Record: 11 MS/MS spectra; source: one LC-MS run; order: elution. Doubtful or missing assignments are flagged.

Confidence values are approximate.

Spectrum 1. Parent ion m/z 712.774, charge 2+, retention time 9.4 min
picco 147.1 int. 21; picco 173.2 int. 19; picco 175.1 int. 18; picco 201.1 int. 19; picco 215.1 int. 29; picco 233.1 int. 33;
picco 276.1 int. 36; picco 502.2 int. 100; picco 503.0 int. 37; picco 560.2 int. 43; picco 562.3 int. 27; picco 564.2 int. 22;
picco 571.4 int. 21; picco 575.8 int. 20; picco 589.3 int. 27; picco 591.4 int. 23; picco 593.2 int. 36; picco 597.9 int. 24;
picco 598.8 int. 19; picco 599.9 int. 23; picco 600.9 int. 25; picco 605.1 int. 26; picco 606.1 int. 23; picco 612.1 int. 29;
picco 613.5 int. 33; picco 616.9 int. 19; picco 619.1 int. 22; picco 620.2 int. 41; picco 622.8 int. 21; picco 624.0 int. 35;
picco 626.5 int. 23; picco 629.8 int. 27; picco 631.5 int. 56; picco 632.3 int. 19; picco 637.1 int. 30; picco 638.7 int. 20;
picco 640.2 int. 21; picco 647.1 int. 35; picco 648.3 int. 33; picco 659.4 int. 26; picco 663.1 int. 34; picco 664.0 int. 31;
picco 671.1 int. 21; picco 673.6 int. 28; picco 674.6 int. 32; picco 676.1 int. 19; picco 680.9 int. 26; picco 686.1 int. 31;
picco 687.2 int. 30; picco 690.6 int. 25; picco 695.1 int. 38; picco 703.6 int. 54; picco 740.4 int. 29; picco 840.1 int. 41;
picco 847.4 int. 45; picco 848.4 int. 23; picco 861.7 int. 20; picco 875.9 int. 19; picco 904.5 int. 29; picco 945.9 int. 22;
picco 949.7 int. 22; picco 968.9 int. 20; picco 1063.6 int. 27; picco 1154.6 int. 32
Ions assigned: {"y1": 147.1, "b2-18": 215.1, "b2": 233.1, "y2": 276.1, "y4": 502.2, "b5-18": 560.2, "y5": 631.5, "parent-18(2+)": 703.6, "y7": 847.4, "y7+i": 848.4, "y9": 1063.6}
Putative IDs:
- ECEDTSEEPEEK (high)
Mods: none
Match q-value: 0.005
Order taken from the database: E1-C2, D4-T5, S6-E7, P9-E10

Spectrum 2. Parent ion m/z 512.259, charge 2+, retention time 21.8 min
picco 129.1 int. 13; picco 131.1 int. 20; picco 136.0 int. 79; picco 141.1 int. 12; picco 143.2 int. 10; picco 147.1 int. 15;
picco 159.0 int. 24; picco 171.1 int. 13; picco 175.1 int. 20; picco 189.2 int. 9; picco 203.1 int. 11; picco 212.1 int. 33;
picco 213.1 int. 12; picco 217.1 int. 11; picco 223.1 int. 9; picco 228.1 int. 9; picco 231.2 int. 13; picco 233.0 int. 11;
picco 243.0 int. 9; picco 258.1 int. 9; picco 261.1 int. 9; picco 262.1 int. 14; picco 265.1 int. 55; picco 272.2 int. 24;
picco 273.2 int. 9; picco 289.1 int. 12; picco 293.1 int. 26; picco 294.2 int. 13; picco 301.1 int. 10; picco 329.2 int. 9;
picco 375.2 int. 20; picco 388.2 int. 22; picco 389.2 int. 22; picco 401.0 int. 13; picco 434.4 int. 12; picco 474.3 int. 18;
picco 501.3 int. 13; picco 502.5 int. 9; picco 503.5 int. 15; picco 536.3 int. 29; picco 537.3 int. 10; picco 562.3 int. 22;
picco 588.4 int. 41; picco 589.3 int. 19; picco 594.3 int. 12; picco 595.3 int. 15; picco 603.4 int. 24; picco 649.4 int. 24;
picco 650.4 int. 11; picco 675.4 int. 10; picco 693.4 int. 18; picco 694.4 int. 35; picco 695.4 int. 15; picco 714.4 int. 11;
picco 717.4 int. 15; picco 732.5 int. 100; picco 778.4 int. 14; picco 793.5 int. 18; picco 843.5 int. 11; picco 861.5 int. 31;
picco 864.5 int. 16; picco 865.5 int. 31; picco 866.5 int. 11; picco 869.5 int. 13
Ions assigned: {"y1-18": 129.1, "a2": 131.1, "b2-18": 141.1, "y1": 147.1, "b2": 159.0, "b3-18": 228.1, "b4": 375.2, "parent-18(2+)": 503.5, "y4": 536.3, "y4+i": 537.3, "y5": 649.4, "y5+i": 650.4, "y6": 778.4, "y7": 865.5, "y7+i": 866.5}
Putative IDs:
- ASSELFNQK (fairly high)
Mods: none
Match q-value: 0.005
Order taken from the database: A1-S2, F6-Q8

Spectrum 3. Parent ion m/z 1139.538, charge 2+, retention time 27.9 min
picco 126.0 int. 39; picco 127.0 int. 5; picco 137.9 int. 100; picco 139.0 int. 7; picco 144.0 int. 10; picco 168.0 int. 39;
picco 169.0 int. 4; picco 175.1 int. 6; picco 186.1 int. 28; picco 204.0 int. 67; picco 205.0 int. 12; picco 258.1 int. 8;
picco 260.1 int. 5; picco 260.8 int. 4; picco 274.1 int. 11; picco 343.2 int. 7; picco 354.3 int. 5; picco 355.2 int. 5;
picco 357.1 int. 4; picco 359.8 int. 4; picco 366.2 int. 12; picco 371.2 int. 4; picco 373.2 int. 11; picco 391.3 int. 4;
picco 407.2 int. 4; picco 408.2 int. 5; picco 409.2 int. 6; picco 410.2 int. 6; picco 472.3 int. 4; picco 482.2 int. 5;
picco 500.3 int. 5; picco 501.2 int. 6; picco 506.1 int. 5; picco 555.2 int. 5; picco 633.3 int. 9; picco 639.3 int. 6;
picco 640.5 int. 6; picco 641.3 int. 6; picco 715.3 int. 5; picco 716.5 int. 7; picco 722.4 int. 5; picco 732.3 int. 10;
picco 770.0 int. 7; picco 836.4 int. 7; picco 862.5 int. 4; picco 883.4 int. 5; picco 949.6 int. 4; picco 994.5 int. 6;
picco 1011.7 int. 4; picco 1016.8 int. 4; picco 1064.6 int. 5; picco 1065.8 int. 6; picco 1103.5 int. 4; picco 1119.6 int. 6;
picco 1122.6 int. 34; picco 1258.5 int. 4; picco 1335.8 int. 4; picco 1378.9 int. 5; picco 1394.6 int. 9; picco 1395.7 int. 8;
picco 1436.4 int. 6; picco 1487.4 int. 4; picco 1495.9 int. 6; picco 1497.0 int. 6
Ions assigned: nothing assigned
Putative IDs: unassigned

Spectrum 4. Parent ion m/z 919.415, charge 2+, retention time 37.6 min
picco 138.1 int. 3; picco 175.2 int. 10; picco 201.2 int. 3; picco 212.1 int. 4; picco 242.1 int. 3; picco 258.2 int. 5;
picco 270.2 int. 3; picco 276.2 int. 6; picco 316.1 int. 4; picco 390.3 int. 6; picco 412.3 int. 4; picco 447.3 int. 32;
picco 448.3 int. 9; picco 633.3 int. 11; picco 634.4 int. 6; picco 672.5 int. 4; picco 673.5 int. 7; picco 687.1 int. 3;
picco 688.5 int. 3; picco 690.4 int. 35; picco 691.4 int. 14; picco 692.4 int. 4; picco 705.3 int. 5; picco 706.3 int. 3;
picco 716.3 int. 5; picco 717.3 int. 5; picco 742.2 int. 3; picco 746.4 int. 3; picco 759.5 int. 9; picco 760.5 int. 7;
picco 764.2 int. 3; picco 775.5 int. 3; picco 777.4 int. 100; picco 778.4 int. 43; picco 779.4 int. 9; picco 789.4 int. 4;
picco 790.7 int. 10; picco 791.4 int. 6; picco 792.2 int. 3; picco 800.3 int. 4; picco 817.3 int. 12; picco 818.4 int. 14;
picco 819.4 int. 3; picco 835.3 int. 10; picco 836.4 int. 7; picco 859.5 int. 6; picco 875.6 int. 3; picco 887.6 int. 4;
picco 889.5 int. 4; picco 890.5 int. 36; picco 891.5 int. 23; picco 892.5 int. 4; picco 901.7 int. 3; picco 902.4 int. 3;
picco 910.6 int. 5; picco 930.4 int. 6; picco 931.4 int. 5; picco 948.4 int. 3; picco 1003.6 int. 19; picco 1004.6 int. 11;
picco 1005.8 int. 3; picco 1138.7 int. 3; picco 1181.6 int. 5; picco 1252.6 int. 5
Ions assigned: nothing assigned
Putative IDs: unknown

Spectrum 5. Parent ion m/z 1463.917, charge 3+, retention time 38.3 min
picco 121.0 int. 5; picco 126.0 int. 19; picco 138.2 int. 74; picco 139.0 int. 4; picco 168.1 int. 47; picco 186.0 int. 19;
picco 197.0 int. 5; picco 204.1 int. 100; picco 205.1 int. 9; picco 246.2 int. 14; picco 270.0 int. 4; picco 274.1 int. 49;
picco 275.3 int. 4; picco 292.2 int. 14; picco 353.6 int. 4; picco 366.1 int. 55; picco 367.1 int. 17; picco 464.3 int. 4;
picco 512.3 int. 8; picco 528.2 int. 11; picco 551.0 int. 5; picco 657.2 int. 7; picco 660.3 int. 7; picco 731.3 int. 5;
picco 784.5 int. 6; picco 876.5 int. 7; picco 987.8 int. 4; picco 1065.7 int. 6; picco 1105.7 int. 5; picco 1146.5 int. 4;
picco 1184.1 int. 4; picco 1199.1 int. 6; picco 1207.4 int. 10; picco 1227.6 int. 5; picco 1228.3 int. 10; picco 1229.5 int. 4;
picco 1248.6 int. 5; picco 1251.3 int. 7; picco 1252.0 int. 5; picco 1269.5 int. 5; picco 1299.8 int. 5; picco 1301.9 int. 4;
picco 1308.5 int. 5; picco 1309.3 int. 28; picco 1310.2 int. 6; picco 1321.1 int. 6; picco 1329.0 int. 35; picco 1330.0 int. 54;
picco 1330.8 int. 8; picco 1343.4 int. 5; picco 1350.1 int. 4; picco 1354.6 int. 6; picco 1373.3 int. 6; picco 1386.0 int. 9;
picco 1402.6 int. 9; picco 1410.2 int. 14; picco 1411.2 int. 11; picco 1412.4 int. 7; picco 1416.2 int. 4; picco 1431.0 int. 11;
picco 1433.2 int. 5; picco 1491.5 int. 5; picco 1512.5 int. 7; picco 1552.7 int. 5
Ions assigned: nothing assigned
Putative IDs: not identified

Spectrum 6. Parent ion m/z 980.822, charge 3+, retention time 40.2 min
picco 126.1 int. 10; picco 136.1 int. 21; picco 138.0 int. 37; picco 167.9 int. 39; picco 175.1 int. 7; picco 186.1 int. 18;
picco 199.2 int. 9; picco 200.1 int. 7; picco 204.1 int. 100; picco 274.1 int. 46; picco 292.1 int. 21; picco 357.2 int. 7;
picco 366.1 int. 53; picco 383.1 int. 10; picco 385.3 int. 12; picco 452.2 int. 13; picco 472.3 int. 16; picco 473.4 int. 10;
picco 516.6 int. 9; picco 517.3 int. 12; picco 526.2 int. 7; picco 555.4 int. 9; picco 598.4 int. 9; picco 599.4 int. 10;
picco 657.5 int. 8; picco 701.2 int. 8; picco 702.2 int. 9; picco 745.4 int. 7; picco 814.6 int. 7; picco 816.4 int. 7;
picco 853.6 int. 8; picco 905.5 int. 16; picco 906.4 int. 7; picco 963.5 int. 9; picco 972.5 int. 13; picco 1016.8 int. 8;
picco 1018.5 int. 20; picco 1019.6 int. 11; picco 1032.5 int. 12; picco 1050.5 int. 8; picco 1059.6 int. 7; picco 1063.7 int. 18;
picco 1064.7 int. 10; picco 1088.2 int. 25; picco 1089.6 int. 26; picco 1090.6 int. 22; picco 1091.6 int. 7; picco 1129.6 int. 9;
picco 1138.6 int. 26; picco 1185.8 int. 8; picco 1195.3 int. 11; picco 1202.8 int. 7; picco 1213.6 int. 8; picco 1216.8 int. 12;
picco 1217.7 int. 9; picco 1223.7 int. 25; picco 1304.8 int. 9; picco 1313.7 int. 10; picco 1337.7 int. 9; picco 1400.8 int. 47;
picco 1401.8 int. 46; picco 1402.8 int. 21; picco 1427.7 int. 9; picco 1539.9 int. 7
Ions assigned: nothing assigned
Putative IDs: no peptide assigned

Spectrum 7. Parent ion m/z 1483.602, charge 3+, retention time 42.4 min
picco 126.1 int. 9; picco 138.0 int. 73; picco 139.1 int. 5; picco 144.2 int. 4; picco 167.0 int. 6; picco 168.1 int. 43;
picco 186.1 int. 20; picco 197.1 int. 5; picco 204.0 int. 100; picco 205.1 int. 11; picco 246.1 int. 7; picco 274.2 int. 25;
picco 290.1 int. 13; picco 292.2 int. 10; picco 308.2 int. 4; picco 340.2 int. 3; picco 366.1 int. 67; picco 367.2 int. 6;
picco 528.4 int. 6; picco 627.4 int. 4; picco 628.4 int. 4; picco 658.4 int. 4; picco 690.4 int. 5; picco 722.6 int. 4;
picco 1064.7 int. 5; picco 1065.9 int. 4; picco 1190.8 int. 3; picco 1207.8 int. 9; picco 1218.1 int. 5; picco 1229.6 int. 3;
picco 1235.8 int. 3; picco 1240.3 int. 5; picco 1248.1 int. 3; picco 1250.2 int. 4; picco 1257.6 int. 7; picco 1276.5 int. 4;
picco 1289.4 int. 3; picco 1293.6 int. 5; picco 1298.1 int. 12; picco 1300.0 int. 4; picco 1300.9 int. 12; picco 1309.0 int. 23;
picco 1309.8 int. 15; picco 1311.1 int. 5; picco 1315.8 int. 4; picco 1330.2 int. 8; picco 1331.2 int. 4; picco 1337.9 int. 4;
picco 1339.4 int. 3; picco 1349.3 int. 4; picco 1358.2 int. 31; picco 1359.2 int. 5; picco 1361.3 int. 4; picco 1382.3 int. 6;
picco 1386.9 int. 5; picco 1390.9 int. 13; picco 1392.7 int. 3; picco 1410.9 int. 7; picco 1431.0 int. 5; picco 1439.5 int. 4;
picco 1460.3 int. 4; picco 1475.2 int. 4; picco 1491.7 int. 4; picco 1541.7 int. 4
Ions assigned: nothing assigned
Putative IDs: unidentified

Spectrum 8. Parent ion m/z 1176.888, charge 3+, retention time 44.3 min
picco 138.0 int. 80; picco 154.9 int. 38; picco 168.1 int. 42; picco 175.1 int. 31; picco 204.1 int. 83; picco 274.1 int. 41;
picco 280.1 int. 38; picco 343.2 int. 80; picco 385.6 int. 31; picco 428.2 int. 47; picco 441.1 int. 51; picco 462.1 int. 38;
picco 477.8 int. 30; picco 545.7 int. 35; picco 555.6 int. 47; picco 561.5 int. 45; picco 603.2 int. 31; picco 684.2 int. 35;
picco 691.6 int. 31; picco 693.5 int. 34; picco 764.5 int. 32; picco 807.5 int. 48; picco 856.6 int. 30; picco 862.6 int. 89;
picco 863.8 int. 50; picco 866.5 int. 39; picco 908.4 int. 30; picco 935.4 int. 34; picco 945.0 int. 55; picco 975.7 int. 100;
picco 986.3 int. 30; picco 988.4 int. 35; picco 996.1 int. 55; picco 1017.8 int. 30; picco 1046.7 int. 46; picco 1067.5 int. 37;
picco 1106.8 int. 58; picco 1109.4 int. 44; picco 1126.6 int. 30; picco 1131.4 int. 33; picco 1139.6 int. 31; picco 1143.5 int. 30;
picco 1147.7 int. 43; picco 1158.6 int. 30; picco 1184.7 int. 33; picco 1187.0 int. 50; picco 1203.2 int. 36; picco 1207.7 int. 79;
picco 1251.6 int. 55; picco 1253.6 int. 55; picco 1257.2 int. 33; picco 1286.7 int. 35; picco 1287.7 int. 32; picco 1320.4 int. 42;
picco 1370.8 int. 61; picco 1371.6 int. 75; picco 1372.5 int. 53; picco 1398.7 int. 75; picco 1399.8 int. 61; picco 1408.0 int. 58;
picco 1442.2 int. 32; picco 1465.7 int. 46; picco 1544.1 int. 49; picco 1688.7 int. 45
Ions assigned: {"y1": 175.1, "b4": 441.1, "y7": 862.6, "y8": 975.7, "y17(2+)": 1017.8, "y9": 1106.8, "b10": 1109.4, "y19(2+)": 1139.6, "b22-18(2+)": 1203.2, "y10": 1207.7, "b12": 1251.6, "y11": 1370.8, "b13": 1398.7, "b13+i": 1399.8, "b25(2+)": 1408.0}
Putative IDs:
- IPDDM(ox)SFSEAAAFPMNFVTAYTMLFEIANLR (fairly high)
Mods: oxidation on M5
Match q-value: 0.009
Order taken from the database: I1-D4, M5-A10, M15-A20, E26-L30

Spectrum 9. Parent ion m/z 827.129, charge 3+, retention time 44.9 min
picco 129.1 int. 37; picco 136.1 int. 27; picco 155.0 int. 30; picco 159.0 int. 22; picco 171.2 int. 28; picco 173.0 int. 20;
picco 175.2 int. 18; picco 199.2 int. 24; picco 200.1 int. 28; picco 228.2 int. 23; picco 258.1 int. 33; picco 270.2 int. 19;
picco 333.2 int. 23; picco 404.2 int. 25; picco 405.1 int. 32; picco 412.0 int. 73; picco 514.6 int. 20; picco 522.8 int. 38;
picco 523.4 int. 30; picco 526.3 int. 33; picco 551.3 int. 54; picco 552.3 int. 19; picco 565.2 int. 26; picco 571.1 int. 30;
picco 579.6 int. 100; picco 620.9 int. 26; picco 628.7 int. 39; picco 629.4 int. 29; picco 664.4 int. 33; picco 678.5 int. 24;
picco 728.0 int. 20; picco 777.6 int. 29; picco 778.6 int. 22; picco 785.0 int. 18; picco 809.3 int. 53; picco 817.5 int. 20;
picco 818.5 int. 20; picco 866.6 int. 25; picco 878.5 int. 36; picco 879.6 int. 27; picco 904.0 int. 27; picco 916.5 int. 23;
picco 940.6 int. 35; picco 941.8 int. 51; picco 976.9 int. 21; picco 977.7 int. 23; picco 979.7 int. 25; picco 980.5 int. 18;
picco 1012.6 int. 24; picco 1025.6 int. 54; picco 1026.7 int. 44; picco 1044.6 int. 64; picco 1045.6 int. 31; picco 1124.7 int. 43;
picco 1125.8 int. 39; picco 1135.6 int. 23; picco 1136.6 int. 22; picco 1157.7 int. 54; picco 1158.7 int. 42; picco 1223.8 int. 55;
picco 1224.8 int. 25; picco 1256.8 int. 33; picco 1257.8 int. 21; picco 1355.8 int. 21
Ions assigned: {"y1-18": 129.1, "imm(Y)": 136.1, "b3(2+)": 171.2, "b2": 228.2, "y3": 333.2, "y4": 404.2, "b9(2+)": 522.8, "y5": 551.3, "y5+i": 552.3, "b10(2+)": 579.6, "b11(2+)": 628.7, "y6": 664.4, "b12(2+)": 678.5, "b13(2+)": 728.0, "y7": 777.6, "y8": 878.5, "b8": 916.5, "y9": 1025.6, "y9+i": 1026.7, "b9": 1044.6, "b9+i": 1045.6, "y10": 1124.7, "b10": 1157.7, "b10+i": 1158.7, "y11": 1223.8, "y11+i": 1224.8, "b11": 1256.8, "b11+i": 1257.8, "b12": 1355.8}
Putative IDs:
- NILGHAFYQLVVVFTLLFAGEK (high)
Mods: none
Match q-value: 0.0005
Order taken from the database: N1-I2, G4-Y8, G20-K22

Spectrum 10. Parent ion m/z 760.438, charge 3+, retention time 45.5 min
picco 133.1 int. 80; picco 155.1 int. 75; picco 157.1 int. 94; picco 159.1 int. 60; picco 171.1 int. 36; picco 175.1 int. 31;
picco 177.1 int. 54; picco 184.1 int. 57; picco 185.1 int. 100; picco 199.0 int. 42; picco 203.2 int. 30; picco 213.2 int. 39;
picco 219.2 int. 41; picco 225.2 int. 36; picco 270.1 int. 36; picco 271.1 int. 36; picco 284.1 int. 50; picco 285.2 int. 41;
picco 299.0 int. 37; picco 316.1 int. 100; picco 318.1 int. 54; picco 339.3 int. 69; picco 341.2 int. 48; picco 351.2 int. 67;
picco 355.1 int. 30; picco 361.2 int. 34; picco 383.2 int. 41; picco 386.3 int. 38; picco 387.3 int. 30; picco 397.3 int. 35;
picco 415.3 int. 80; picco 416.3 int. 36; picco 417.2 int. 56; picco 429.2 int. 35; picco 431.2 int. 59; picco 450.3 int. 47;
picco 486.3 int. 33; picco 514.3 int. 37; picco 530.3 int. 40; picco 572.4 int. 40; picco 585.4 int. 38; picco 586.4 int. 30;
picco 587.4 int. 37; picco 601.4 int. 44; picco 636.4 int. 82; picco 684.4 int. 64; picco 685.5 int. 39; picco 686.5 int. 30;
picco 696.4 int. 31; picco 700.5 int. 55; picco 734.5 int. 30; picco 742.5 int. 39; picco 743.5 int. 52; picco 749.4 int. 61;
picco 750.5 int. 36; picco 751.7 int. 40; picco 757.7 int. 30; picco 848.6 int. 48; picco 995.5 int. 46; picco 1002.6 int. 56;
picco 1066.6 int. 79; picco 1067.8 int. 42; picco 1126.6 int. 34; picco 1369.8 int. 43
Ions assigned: {"a2": 157.1, "b2": 185.1, "b3": 316.1, "y3": 351.2, "b4-18": 397.3, "b4": 415.3, "y4": 450.3, "b5": 514.3, "b6": 585.4, "y6": 636.4, "b7": 684.4, "y7": 749.4, "y7+i": 750.5, "y8": 848.6, "y9": 995.5, "y10": 1066.6, "y10+i": 1067.8, "y13": 1369.8}
Putative IDs:
- ALMVVAVLLGFVAM(ox)VLSVVGM(ox)K (high)
Mods: oxidation on M14 and oxidation on M21
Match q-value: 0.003
Order taken from the database: A1-L2, G10-V12, S17-V18, G20-K22

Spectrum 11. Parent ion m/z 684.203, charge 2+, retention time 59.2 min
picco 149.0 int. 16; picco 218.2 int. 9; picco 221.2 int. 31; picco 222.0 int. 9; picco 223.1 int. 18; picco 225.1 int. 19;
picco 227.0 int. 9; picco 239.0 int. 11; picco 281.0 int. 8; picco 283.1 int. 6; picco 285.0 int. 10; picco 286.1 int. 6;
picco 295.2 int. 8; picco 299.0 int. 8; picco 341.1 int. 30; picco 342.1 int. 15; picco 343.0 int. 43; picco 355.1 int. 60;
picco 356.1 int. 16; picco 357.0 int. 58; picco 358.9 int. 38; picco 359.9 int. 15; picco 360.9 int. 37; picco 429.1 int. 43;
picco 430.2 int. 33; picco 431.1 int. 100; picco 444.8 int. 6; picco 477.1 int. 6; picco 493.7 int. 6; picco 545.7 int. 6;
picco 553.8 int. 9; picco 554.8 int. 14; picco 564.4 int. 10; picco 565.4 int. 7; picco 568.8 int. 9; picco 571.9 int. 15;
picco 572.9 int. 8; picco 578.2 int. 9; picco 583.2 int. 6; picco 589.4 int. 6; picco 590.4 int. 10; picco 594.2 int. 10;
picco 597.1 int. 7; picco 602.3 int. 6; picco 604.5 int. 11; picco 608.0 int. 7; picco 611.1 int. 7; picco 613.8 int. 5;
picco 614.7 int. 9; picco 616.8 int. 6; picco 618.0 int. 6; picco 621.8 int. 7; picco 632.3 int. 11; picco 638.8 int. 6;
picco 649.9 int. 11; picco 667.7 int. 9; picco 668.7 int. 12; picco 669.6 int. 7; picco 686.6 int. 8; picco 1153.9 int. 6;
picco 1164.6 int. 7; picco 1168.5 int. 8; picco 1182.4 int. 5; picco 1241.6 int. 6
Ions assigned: nothing assigned
Putative IDs: unidentified

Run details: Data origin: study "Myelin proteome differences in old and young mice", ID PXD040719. The sample was prepared from Mus musculus. Proteolytic enzyme: trypsin. The peptide ions were fragmented by HCD; the mass spectrometer was Orbitrap Fusion Lumos. Low-resolution MS/MS; allow 0.5 m/z on fragment masses.